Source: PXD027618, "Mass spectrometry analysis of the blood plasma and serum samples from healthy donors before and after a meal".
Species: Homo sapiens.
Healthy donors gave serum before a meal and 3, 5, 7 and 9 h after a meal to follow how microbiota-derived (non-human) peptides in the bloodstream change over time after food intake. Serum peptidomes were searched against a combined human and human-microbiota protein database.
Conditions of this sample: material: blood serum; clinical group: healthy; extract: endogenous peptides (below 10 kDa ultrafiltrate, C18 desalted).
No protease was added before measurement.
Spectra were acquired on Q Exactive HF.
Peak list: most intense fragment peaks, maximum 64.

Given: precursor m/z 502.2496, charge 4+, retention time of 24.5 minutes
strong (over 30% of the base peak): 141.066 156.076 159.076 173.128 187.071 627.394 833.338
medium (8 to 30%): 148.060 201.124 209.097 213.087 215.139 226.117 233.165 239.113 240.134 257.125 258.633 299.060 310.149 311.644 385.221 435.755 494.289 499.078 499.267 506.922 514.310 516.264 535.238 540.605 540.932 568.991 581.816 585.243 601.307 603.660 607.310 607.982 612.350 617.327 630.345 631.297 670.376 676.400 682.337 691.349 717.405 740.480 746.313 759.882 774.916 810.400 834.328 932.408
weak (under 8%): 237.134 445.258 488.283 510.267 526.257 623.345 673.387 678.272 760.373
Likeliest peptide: GESITHALKHVSDDMKTH, almost certain, 99%
Modifications: none
Formula: C84H136N26O29S
Theoretical neutral mass: 2004.9687 Da
Mass error: +0.3 ppm
Species: Homo sapiens
Order not fixed by the main ion series: G1-E2, S3-I4, A7-K9
Annotated peaks: {"156.076": "y1", "159.076": "a2", "187.071": "b2", "239.113": "y2-H2O", "257.125": "y2", "258.633": "y4^2+", "310.149": "int(THA)", "385.221": "y3", "506.922": "y13^3+", "516.264": "y4", "535.238": "y9^2+", "540.605": "y14^3+", "607.310": "y16^3+", "631.297": "y5", "682.337": "y12-H2O^2+", "691.349": "y12^2+", "746.313": "y6", "759.882": "y13^2+", "810.400": "y14^2+", "833.338": "y7", "932.408": "y8"}